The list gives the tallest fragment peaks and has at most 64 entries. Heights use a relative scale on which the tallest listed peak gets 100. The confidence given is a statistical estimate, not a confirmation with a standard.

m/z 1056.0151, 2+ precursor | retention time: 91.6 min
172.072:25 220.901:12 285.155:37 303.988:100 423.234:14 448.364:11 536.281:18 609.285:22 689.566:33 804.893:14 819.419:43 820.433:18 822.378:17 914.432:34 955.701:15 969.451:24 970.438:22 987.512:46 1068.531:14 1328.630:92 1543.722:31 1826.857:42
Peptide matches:
#1 NGLPSVTNPYVFNGDFVDR: 90%
Modified residues: none
Elemental formula: C95H139N25O30
Precursor error: +1.7 ppm
Organism: Bos taurus
Observed mass: 2110.016 Da
Order taken from the database: N1-G2, P4-V6, T7-N8, P9-Y10, N13-D15, F16-R19
Fragment matches: 172.072 b2 | 285.155 b3 | 536.281 y4 | 822.378 y7 | 969.451 y8 | 1068.531 y9 | 1328.630 y11 | 1543.722 y13 | 1826.857 y16

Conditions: Biological source: Bos taurus. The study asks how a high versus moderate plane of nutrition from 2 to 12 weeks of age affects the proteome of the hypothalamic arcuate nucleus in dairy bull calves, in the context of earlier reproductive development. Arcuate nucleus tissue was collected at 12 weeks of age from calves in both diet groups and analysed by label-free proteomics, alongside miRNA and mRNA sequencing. Proteins were cut into peptides with trypsin. Which instrument and fragmentation? Q Exactive HF and HCD.